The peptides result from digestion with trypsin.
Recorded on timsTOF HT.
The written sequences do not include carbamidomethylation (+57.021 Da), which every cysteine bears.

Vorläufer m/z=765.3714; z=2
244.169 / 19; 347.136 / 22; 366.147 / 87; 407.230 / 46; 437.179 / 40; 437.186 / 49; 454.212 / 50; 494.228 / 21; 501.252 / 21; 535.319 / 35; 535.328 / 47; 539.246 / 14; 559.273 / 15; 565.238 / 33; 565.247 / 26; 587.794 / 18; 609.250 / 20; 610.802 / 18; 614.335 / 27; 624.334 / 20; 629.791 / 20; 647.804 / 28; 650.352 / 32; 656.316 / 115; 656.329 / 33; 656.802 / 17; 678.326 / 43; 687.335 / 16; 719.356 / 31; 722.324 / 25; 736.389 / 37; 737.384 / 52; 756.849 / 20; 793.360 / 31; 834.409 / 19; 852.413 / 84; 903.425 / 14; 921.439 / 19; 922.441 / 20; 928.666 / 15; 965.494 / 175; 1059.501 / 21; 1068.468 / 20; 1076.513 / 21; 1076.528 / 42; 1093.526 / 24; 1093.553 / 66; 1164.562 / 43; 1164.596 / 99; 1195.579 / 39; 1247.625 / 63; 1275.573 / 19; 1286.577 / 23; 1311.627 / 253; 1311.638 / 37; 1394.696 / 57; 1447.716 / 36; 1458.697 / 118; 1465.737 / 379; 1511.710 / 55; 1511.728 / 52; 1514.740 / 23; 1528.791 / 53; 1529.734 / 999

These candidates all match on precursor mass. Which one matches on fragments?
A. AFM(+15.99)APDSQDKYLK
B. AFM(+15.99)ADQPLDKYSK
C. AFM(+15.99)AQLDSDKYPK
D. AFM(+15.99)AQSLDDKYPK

C

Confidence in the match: 0.99
Matched peaks: {"y2": 244.169, "b3": 366.147, "y3": 407.230, "b4": 437.186, "int(SDKY)": 494.228, "y4": 535.328, "b5": 565.247, "b6-CH4SO": 614.335, "y11-NH3(2+)": 647.804, "y5": 650.352, "y11(2+)": 656.316, "b6": 678.326, "y6": 737.384, "precursor-NH3(2+)": 756.849, "b7": 793.360, "y7-H2O": 834.409, "y7": 852.413, "y8": 965.494, "y9-NH3": 1076.528, "y9": 1093.553, "y10": 1164.596, "y11-CH4SO": 1247.625, "b11": 1286.577, "y11": 1311.627, "y12-CH4SO": 1394.696, "y12": 1458.697, "precursor": 1529.734}